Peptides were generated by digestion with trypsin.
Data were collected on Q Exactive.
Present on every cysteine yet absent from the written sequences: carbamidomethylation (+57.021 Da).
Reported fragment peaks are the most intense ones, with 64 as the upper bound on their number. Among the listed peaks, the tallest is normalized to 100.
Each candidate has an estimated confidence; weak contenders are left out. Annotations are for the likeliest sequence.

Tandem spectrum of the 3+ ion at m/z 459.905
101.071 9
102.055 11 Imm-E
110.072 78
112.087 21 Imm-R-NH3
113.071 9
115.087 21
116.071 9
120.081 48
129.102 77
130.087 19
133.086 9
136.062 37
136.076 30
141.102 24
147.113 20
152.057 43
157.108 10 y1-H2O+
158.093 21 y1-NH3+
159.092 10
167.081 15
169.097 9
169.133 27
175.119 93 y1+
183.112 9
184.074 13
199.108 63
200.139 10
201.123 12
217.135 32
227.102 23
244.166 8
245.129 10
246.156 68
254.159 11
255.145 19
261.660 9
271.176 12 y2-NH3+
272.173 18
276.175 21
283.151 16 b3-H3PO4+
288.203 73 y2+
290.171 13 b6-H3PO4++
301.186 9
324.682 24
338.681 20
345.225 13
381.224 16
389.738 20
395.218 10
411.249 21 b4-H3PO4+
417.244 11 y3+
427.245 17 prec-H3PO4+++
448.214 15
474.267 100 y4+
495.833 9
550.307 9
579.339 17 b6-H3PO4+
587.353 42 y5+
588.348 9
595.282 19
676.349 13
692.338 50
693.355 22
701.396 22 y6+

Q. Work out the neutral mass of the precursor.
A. 1376.693 Da, the result of (m/z minus 1.00728) times 3.

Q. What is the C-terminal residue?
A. Arginine (R).

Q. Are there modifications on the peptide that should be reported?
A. Yes, the following: phosphorylation on S1.

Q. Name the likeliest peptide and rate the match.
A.
#1 S[+79.9663]GRKPANLGEIR 99%

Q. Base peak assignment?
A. The ion at m/z 474.267 is y4+, corresponding to the last 4 residues (GEIR), charge 1+.

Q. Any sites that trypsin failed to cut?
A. The count is 1, after R3.